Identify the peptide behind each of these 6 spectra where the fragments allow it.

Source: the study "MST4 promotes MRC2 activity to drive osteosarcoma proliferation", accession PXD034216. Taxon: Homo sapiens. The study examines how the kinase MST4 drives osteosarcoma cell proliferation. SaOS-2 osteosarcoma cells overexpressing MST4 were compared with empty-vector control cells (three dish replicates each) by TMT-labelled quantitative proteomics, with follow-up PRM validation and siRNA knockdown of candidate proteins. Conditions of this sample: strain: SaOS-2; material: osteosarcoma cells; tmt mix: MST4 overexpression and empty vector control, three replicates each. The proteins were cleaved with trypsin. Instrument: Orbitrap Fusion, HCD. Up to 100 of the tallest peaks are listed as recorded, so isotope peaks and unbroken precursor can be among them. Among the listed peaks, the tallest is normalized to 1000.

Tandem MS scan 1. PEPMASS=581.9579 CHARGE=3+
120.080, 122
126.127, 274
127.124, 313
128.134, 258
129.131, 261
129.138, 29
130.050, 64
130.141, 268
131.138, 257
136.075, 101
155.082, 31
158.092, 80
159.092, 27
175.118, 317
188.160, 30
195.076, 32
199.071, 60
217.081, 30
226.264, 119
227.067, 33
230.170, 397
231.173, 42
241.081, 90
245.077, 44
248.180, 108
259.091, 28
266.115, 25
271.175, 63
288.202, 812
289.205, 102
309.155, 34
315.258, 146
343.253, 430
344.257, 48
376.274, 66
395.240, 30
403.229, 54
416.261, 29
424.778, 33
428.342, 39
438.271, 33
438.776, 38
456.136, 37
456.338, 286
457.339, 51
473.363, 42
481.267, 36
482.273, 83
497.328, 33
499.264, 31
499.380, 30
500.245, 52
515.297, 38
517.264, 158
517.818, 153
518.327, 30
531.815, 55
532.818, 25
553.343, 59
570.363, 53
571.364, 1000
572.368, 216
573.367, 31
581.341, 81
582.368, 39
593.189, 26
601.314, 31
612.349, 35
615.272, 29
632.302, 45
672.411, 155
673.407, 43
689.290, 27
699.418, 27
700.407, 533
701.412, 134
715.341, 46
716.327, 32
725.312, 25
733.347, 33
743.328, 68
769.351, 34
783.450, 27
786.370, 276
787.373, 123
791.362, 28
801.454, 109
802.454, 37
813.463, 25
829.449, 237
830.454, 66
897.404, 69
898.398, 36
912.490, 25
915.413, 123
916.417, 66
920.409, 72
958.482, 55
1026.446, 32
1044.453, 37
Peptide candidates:
1. (+229.16)-LLDEEEAT(-18.01)DNDLR, strong
Mass error: -0.4 ppm | Taxon: Homo sapiens | Observed mass: 1742.852 Da
Assigned peaks:
175.118  y(1)
288.202  y(2)
403.229  y(3)
632.302  y(5)
715.341  y(6)
786.370  y(7)
915.413  y(8)
1044.453  y(9)
343.253  b(1)
456.338  b(2)
571.364  b(3)
700.407  b(4)
829.449  b(5)
958.482  b(6)
158.092  y(1)-17
271.175  y(2)-17
499.264  y(4)-18
500.245  y(4)-17
615.272  y(5)-17
769.351  y(7)-17
897.404  y(8)-18
1026.446  y(9)-18
315.258  a(1)
428.342  a(2)
672.411  a(4)
801.454  a(5)
155.082  AT(-18.01) internal
199.071  T(-18.01)D internal
217.081  DE-28 internal
227.067  DE-18 internal
241.081  EE-18 internal
245.077  DE internal
259.091  EE internal
230.170  whole tag
126.127  reporter
127.124  reporter
128.134  reporter
129.131  reporter
129.138  reporter
130.141  reporter
131.138  reporter
231.173  whole tag 13C
289.205  y(2) 13C
344.257  b(1) 13C
457.339  b(2) 13C
572.368  b(3) 13C
573.367  b(3) 13C2
701.412  b(4) 13C
787.373  y(7) 13C
802.454  a(5) 13C
830.454  b(5) 13C
916.417  y(8) 13C

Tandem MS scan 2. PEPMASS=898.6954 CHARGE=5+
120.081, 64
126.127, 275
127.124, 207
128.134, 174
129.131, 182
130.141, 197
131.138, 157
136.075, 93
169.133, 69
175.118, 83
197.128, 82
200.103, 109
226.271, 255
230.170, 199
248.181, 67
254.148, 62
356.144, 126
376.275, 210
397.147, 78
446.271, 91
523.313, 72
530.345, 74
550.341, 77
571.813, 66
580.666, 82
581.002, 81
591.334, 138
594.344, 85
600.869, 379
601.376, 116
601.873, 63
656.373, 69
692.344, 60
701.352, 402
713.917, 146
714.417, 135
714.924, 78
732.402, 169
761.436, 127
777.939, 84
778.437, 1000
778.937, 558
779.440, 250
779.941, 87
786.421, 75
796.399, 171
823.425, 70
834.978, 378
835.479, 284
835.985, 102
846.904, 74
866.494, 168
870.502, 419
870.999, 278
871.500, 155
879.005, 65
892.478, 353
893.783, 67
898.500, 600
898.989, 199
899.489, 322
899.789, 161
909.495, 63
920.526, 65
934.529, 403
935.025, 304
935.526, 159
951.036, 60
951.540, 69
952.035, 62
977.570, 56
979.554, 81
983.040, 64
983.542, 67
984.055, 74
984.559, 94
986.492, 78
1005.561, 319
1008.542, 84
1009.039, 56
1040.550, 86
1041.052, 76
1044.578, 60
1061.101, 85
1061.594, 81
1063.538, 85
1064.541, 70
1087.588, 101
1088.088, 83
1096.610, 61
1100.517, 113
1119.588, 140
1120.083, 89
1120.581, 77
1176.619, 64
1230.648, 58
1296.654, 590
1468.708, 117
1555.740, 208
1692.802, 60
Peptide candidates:
1. (+229.16)-QSK(+229.16)PVTTPEEIAQVATISAN(+0.98)GDK(+229.16)EIGNIISDAM(+15.99)K(+229.16), strong
Mass error: -0.9 ppm | Taxon: Homo sapiens | Observed mass: 4488.441 Da
Assigned peaks:
376.275  y(1)
523.313  y(2)
594.344  y(3)
796.399  y(5)
909.495  y(6)
983.040  y(14)(2+)
1040.550  y(15)(2+)
1119.588  y(17)(2+)
550.341  b(6)(2+)
600.869  b(7)(2+)
713.917  b(9)(2+)
778.437  b(10)(2+)
834.978  b(11)(2+)
870.502  b(12)(2+)
934.529  b(13)(2+)
530.345  y(3)-64
692.344  y(4)-17
732.402  y(5)-64
892.478  y(6)-17
1005.561  y(7)-17
1176.619  y(9)-17
951.036  y(14)-64(2+)
1087.588  y(17)-64(2+)
1061.101  b(16)-18(2+)
169.133  PV-28 internal
197.128  PV internal
200.103  AQ internal
356.144  PEE internal
230.170  whole tag
126.127  reporter
127.124  reporter
128.134  reporter
129.131  reporter
130.141  reporter
131.138  reporter
601.376  b(7)(2+) 13C
601.873  b(7)(2+) 13C2
714.417  b(9)(2+) 13C
714.924  b(9)(2+) 13C2
778.937  b(10)(2+) 13C
779.440  b(10)(2+) 13C2
779.941  b(10)(2+) 13C3
835.479  b(11)(2+) 13C
835.985  b(11)(2+) 13C2
870.999  b(12)(2+) 13C
871.500  b(12)(2+) 13C2
935.025  b(13)(2+) 13C
935.526  b(13)(2+) 13C2
951.540  y(14)-64(2+) 13C
952.035  y(14)-64(2+) 13C2
983.542  y(14)(2+) 13C
1041.052  y(15)(2+) 13C
1061.594  b(16)-18(2+) 13C
1088.088  y(17)-64(2+) 13C
1120.083  y(17)(2+) 13C
1120.581  y(17)(2+) 13C2

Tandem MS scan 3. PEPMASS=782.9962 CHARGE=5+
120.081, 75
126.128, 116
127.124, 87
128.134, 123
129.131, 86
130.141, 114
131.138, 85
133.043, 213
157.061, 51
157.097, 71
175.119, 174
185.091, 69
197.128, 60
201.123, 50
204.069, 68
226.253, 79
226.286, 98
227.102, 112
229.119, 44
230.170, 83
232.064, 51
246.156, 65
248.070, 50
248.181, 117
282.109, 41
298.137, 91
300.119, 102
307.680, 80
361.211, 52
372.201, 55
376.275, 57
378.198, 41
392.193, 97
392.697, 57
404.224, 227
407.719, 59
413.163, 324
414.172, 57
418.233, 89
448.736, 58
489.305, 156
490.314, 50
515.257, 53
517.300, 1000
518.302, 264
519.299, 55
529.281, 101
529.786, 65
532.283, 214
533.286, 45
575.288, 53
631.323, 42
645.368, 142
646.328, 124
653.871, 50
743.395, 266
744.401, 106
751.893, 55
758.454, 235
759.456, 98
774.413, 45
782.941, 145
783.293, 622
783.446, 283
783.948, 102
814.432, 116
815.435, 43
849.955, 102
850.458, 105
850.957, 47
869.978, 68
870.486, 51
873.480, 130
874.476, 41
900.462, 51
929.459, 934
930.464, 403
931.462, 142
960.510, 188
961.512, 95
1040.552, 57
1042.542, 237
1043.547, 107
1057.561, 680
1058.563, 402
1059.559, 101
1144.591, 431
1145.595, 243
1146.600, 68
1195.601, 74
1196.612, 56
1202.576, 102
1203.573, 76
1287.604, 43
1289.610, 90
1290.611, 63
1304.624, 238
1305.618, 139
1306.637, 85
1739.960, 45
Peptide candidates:
1. (+229.16)-N(+0.98)VESFLEAC(+57.02)RK(+229.16)MGVPEADLC(+57.02)SPSDLLQGTAR via the M+1 peak, moderate
2. (+229.16)-NVESFLEAC(+57.02)RK(+229.16)MGVPEADLC(+57.02)SPSDLLQGTAR via the M+2 peak, very weak
The 1 Da shift has two readings: isotope or deamidation.
Taxon: Homo sapiens | Observed mass: 3909.945 Da (M+1 peak)
Assigned peaks (best match):
175.119  y(1)
246.156  y(2)
404.224  y(4)
532.283  y(5)
645.368  y(6)
758.454  y(7)
873.480  y(8)
960.510  y(9)
1057.561  y(10)
529.281  y(10)(2+)
1144.591  y(11)
1304.624  y(12)
515.257  y(5)-17
1287.604  y(12)-17
282.109  PSD-18 internal
298.137  PEA internal
300.119  PSD internal
413.163  PEAD internal
120.081  Imm-F
133.043  Imm-C(cam)
230.170  whole tag
126.128  reporter
127.124  reporter
128.134  reporter
129.131  reporter
130.141  reporter
131.138  reporter
529.786  y(10)(2+) 13C
533.286  y(5) 13C
759.456  y(7) 13C
874.476  y(8) 13C
961.512  y(9) 13C
1058.563  y(10) 13C
1059.559  y(10) 13C2
1145.595  y(11) 13C
1146.600  y(11) 13C2
1305.618  y(12) 13C

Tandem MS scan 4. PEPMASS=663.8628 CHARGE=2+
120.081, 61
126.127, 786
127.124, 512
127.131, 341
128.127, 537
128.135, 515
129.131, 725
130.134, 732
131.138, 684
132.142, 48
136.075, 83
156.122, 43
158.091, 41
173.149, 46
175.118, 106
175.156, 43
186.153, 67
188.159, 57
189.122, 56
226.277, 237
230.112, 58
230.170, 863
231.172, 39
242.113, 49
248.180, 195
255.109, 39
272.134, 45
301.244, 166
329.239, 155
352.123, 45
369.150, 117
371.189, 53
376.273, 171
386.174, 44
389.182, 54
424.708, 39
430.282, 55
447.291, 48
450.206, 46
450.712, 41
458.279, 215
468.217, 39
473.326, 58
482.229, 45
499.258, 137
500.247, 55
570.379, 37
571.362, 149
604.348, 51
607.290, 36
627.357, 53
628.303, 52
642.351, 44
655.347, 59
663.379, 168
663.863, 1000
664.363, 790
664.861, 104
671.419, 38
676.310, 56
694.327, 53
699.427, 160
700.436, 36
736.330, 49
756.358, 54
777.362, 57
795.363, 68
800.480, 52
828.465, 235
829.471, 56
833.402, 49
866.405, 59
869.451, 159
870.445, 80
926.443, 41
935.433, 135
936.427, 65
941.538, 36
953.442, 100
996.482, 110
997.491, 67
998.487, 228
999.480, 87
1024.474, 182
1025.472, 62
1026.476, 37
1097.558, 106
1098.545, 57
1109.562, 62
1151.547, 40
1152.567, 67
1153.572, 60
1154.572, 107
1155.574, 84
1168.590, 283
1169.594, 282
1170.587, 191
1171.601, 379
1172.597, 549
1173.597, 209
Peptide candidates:
1. (+229.16)-VELQELND(-18.01)R, strong
Mass error: -2.4 ppm | Observed mass: 1325.711 Da
Assigned peaks:
175.118  y(1)
272.134  y(2)
386.174  y(3)
499.258  y(4)
628.303  y(5)
756.358  y(6)
869.451  y(7)
998.487  y(8)
329.239  b(1)
458.279  b(2)
571.362  b(3)
699.427  b(4)
828.465  b(5)
941.538  b(6)
158.091  y(1)-17
255.109  y(2)-17
369.150  y(3)-17
482.229  y(4)-17
301.244  a(1)
430.282  a(2)
655.347  p-17(2+)
663.863  p(2+)
371.189  ELQ internal
230.170  whole tag
126.127  reporter
127.124  reporter
127.131  reporter
128.127  reporter
128.135  reporter
129.131  reporter
130.134  reporter
131.138  reporter
132.142  reporter 13C
231.172  whole tag 13C
664.363  p(2+) 13C
664.861  p(2+) 13C2
700.436  b(4) 13C
829.471  b(5) 13C

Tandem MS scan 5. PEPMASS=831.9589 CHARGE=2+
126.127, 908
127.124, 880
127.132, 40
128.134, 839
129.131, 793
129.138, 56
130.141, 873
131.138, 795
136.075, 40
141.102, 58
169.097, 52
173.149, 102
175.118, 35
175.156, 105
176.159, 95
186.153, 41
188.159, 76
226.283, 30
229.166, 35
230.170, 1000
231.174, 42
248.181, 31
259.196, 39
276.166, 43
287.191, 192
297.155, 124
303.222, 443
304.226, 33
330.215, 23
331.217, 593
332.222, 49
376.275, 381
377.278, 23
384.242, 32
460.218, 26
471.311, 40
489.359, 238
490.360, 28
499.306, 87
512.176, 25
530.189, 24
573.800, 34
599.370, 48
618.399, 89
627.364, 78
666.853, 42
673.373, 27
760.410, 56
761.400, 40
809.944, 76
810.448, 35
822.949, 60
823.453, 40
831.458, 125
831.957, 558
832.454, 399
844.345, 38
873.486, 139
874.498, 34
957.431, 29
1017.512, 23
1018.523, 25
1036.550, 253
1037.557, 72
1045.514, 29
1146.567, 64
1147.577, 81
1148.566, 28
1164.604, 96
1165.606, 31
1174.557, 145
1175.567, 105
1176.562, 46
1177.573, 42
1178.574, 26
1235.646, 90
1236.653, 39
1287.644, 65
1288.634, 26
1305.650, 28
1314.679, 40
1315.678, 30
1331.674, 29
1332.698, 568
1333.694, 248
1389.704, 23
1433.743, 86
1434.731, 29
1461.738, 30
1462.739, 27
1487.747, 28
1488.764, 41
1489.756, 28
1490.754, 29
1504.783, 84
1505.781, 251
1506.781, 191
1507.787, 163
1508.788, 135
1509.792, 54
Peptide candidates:
1. (+229.16)-TPAQYDAS(-18.01)ELK(+229.16), weak
2. (+229.16)-TPAQYD(-18.01)ASELK(+229.16), very weak
The fragments leave the site open.
Observed mass: 1661.903 Da
Assigned peaks (best match):
376.275  y(1)
489.359  y(2)
618.399  y(3)
873.486  y(6)
1036.550  y(7)
1164.604  y(8)
1235.646  y(9)
1332.698  y(10)
666.853  y(10)(2+)
331.217  b(1)
499.306  b(3)
627.364  b(4)
1045.514  b(8)
1174.557  b(9)
1287.644  b(10)
1147.577  y(8)-17
573.800  y(8)-18(2+)
1314.679  y(10)-18
303.222  a(1)
471.311  a(3)
599.370  a(4)
1017.512  a(8)
1146.567  a(9)
822.949  p-18(2+)
831.957  p(2+)
141.102  PA-28 internal
169.097  PA internal
297.155  PAQ internal
460.218  PAQY internal
136.075  Imm-Y
230.170  whole tag
126.127  reporter
127.124  reporter
127.132  reporter
128.134  reporter
129.131  reporter
129.138  reporter
130.141  reporter
131.138  reporter
231.174  whole tag 13C
304.226  a(1) 13C
332.222  b(1) 13C
377.278  y(1) 13C
490.360  y(2) 13C
823.453  p-18(2+) 13C
832.454  p(2+) 13C
1018.523  a(8) 13C
1037.557  y(7) 13C
1165.606  y(8) 13C
1175.567  b(9) 13C
1176.562  b(9) 13C2
1177.573  b(9) 13C3
1236.653  y(9) 13C
1315.678  y(10)-18 13C
1333.694  y(10) 13C

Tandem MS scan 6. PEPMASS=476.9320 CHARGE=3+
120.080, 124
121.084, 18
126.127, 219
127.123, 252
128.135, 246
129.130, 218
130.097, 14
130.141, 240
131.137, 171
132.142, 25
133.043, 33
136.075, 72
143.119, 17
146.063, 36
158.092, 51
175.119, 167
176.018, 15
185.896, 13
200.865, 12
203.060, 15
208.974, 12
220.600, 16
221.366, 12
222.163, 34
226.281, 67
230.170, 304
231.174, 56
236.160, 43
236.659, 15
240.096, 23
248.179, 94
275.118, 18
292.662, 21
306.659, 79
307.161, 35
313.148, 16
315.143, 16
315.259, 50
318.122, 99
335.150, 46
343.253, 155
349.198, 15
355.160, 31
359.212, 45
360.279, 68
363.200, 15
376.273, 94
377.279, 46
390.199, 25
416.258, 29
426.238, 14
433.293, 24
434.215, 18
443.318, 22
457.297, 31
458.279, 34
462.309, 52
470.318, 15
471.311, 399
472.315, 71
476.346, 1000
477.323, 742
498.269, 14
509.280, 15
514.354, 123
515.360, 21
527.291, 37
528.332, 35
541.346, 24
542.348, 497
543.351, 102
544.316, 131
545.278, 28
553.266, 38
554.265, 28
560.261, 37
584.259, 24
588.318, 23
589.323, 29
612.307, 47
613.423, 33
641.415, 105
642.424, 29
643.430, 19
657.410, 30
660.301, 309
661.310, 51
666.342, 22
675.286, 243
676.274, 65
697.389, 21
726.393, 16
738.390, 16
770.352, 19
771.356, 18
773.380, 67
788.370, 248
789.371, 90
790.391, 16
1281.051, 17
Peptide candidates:
1. (+229.16)-IQAVIDS(-18.01)GVC(+57.02)R, moderate
2. (+229.16)-IQAVID(-18.01)SGVC(+57.02)R, very weak
The fragments leave the site open.
Observed mass: 1427.774 Da
Assigned peaks (best match):
175.119  y(1)
335.150  y(2)
434.215  y(3)
560.261  y(5)
675.286  y(6)
788.370  y(7)
343.253  b(1)
471.311  b(2)
542.348  b(3)
641.415  b(4)
158.092  y(1)-17
318.122  y(2)-17
770.352  y(7)-18
315.259  a(1)
443.318  a(2)
514.354  a(3)
613.423  a(4)
355.160  IDS(-18.01)G internal
133.043  Imm-C(cam)
230.170  whole tag
126.127  reporter
127.123  reporter
128.135  reporter
129.130  reporter
130.141  reporter
131.137  reporter
132.142  reporter 13C
231.174  whole tag 13C
472.315  b(2) 13C
515.360  a(3) 13C
543.351  b(3) 13C
642.424  b(4) 13C
643.430  b(4) 13C2
771.356  y(7)-18 13C
789.371  y(7) 13C